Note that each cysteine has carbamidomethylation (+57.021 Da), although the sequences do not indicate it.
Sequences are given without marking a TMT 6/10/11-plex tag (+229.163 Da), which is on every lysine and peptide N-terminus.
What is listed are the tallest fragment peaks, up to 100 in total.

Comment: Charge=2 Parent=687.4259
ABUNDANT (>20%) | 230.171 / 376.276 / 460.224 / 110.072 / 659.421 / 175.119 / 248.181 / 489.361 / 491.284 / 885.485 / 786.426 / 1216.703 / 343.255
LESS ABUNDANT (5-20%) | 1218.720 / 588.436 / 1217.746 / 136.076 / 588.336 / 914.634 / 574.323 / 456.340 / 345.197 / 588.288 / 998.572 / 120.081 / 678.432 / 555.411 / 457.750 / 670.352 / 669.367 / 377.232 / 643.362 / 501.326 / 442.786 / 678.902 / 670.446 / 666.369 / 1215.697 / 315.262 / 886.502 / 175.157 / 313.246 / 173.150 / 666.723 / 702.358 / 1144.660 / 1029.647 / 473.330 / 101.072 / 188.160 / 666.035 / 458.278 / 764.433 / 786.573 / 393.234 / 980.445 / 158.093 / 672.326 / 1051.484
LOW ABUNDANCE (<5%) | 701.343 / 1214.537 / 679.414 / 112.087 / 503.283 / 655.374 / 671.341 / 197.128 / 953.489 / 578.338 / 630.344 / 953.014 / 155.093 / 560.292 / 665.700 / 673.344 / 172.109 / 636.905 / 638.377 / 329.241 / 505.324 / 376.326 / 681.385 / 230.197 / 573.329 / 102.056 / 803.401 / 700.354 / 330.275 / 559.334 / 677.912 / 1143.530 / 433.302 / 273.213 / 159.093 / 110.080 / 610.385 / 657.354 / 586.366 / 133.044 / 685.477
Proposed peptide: DDQVVVIK
Est. probability: 0.99
Runners-up: none in contention
PTMs: only the fixed ones
Formula: C56[13C]8H110N12[15N]2O18
Calculated mass: 1372.8332 Da
Precursor mass error: +3.0 ppm
Bonds covered: 6 of 7
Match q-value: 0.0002
Taxon: Rattus norvegicus
Neutral mass: 1372.837 Da
Residues whose order the peaks leave open: none
Labelled peaks:
- Imm-Q, 101.072
- cleaved tag, 230.171
- b1, 345.197
- y1, 376.276
- b2, 460.224
- y2, 489.361
- a3, 560.292
- b3, 588.288
- y3, 588.436
- precursor-18^2, 678.432
- precursor-17^2, 678.902
- b5, 786.426
- y5, 786.573
- b6, 885.485
- y6, 914.634
- b7, 998.572
- y7, 1029.647

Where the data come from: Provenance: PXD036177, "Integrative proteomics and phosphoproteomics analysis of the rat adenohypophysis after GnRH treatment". The sample was prepared from Rattus norvegicus. Conditions of this sample: material: adenohypophysis; multiplexed conditions: negative control and GnRH (gonadorelin) treated. The digesting enzyme was trypsin. Instrument and fragmentation method: Q Exactive HF, HCD.